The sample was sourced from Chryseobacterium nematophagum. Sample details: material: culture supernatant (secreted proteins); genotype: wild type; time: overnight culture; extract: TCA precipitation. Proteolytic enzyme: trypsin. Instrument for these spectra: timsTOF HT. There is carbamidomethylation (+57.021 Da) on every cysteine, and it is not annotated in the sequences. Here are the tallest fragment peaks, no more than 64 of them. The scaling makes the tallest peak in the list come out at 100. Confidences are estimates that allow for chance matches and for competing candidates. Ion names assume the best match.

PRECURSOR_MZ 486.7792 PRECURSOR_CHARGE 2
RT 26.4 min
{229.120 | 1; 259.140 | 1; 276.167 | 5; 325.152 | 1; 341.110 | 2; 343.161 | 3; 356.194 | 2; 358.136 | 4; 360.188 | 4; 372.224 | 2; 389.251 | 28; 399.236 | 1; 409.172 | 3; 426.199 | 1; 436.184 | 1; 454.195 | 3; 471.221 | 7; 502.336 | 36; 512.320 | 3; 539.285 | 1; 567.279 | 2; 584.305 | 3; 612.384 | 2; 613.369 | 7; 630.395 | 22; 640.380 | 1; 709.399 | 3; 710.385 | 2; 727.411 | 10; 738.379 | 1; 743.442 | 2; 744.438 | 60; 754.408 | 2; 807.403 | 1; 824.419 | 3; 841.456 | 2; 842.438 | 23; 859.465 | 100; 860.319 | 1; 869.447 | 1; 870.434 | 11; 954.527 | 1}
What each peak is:
276.17	y2
389.25	y3
502.34	y4
630.40	y5
744.44	y6
859.47	y7
229.12	b2
343.16	b3
471.22	b4
584.31	b5
259.14	y2-NH3
372.22	y3-NH3
612.38	y5-H2O
613.37	y5-NH3
727.41	y6-NH3
841.46	y7-H2O
842.44	y7-NH3
325.15	b3-H2O
454.20	b4-NH3
567.28	b5-NH3
356.19	internal-NQI
358.14	internal-DNQ
Candidate peptides:
- IDNQIITR | almost certain
PTMs: none | Elemental formula: C41H73N13O14 | Calculated monoisotopic mass: 971.5400 Da | Precursor mass error: +4.0 ppm | Intensity explained: 87% | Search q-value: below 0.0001 | Observed mass: 971.544 Da | Stretches of unproven order: T7-R8